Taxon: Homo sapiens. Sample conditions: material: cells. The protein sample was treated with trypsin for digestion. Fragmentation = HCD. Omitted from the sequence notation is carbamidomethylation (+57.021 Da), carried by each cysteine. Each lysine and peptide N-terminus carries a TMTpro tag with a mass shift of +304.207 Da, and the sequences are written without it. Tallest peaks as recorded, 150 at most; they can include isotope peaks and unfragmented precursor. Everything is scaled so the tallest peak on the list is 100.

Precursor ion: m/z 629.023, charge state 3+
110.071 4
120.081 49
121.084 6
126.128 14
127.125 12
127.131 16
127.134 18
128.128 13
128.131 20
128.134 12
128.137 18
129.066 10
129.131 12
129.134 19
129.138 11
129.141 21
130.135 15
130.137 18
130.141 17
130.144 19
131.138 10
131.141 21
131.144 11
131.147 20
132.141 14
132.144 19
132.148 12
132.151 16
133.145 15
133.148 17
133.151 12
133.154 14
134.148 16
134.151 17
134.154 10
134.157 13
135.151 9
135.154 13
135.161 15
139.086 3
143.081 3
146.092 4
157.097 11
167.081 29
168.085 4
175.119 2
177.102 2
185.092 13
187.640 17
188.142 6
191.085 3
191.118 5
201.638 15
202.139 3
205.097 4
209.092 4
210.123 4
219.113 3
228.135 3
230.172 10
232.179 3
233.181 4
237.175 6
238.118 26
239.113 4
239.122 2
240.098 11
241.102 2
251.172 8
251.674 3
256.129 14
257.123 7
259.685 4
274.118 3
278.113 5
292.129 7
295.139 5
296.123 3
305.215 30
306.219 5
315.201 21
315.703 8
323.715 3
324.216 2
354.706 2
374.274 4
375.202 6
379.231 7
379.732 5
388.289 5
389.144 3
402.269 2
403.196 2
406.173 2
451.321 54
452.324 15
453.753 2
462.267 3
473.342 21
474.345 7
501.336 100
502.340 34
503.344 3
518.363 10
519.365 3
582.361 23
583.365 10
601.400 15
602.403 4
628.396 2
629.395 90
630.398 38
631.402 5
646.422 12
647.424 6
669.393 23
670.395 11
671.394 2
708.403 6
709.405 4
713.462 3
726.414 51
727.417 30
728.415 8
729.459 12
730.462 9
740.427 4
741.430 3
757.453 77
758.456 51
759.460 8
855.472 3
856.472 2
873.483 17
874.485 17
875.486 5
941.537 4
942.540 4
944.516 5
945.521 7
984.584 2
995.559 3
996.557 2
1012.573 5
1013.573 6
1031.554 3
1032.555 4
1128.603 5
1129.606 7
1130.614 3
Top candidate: PVQQPSAFGSMK
How sure: confident
Formula: C72[13C]14H139N17[15N]4O23S; Monoisotopic mass: 1884.0424 Da; Share of listed intensity explained: 78%; Cleavages seen: 10 of 11; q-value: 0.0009; Source protein: Glycogen synthase kinase-3 beta (GSK3B, P49841); Organism: Homo sapiens; Measured neutral mass: 1884.047 Da; Order not shown by the fragments: none
Peak identities: immonium F (120.081), immonium F+i (121.084), reporter ion (126.128), reporter ion (127.125), reporter ion (127.131), reporter ion (127.134), reporter ion (128.128), reporter ion (128.131), reporter ion (128.134), reporter ion (128.137), reporter ion (129.131), reporter ion (129.134), reporter ion (129.138), reporter ion (129.141), reporter ion (130.135), reporter ion (130.137), reporter ion (130.141), reporter ion (130.144), reporter ion (131.138), reporter ion (131.141), reporter ion (131.144), reporter ion (131.147), reporter ion (132.141), reporter ion (132.144), reporter ion (132.148), reporter ion (132.151), reporter ion (133.145), reporter ion (133.148), reporter ion (133.151), reporter ion (133.154), reporter ion (134.148), reporter ion (134.151), reporter ion (134.154), reporter ion (134.157), reporter ion (135.151), reporter ion (135.154), reporter ion (135.161), int. PS-CO (157.097), int. PS-H2O (167.081), int. PS-H2O+i (168.085), int. FG-CO (177.102), int. PS (185.092), int. AF-CO (191.118), int. FG (205.097), int. AF (219.113), int. VQ (228.135), int. PSA-H2O (238.118), int. PSA-H2O+i (239.122), int. PSA (256.129), int. QQ (257.123), int. FGS-H2O (274.118), int. FGS (292.129), intact tag (305.215), intact tag+i (306.219), y4-H2O²⁺ (354.706), a1 (374.274), b1 (402.269), int. PSAF (403.196), y1 (451.321), y1+i (452.324), a2 (473.342), a2+i (474.345), b2 (501.336), b2+i (502.340), b2+2i (503.344), y2 (582.361), y2+i (583.365), a3 (601.400), a3+i (602.403), y3 (669.393), y3+i (670.395), y3+2i (671.394), y4-H2O (708.403), y4-H2O+i (709.405), y4 (726.414), y4+i (727.417), y4+2i (728.415), a4 (729.459), a4+i (730.462), b4-NH3 (740.427), b4-NH3+i (741.430), b4 (757.453), b4+i (758.456), b4+2i (759.460), y5-H2O (855.472), y5-H2O+i (856.472), y5 (873.483), y5+i (874.485), y5+2i (875.486), b6 (941.537), b6+i (942.540), y6 (944.516), a7 (984.584), b7 (1012.573), b7+i (1013.573), y7 (1031.554), y8 (1128.603), y8+i (1129.606), y8+2i (1130.614)